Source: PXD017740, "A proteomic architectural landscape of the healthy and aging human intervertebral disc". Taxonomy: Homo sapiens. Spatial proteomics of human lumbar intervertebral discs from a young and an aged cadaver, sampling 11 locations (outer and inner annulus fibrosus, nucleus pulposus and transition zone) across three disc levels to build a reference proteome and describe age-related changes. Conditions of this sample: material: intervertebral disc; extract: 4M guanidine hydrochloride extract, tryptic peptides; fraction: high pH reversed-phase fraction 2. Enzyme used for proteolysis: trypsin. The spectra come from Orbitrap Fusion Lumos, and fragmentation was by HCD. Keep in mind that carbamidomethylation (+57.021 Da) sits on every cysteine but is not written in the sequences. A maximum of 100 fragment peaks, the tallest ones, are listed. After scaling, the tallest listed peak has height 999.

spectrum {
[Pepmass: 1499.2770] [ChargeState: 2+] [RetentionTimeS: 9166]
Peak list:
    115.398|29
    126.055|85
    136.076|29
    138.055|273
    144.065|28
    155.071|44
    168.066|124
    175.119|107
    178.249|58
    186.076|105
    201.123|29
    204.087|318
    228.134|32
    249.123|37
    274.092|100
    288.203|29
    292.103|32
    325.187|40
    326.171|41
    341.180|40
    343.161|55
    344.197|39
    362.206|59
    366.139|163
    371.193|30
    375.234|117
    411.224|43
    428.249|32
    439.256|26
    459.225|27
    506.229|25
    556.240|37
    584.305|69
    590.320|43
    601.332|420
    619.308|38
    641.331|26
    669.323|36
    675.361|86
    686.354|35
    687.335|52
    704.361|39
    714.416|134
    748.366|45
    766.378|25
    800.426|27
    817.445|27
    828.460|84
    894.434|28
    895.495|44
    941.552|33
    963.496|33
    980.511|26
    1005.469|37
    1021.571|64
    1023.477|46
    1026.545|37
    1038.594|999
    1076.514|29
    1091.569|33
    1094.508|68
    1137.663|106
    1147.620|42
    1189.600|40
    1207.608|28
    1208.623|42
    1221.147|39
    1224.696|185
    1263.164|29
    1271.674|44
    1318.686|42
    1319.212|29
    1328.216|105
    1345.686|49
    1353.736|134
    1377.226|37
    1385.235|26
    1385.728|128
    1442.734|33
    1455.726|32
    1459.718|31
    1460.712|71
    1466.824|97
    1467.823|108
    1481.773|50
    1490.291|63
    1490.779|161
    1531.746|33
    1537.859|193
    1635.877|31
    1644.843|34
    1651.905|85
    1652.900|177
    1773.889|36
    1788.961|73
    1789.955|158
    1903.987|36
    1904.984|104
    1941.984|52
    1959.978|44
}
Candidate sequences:
- LNN(+0.98)LTFLYLDHN(+0.98)ALESVPLNLPESLR: fairly confident, 90%
- LN(+0.98)NLTFLYLDHN(+0.98)ALESVPLNLPESLR: doubtful, 10%
Modifications: deamidation on N3 and deamidation on N12
Formula: C136H213N33O43
Bonds covered: 24 of 25
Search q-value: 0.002
From protein: Mimecan (OGN, P20774)
Species: Homo sapiens
Residues whose order the peaks leave open: P22-E23
Annotated peaks for the first candidate: 136.076 (imm. Y), 175.119 (y1), 201.123 (int SL), 228.134 (b2), 249.123 (int TF), 288.203 (y2), 325.187 (int PLN), 343.161 (b3), 344.197 (int LTF-H2O), 362.206 (int LTF), 375.234 (y3), 584.305 (y5-NH3), 601.332 (y5), 686.354 (b6-H2O), 687.335 (b6-NH3), 704.361 (b6), 714.416 (y6), 766.378 (b13++), 800.426 (b7-NH3), 817.445 (b7), 828.460 (y7), 941.552 (y8), 963.496 (b8-NH3), 980.511 (b8), 1021.571 (y9-NH3), 1038.594 (y9), 1137.663 (y10), 1147.620 (y20++), 1208.623 (b10), 1221.147 (y21++), 1224.696 (y11), 1263.164 (y22-NH3++), 1271.674 (y22++), 1319.212 (y23-H2O++), 1328.216 (y23++), 1345.686 (b11), 1353.736 (y12), 1377.226 (y24-NH3++), 1385.728 (y24++), 1442.734 (y25++), 1460.712 (b12), 1466.824 (y13), 1467.823 (y13 13C), 1490.291 (parent-H2O++), 1490.779 (parent-NH3++), 1531.746 (b13), 1537.859 (y14), 1635.877 (y15-NH3), 1644.843 (b14), 1652.900 (y15), 1773.889 (b15), 1789.955 (y16), 1904.984 (y17), 1941.984 (b17-H2O), 1959.978 (b17)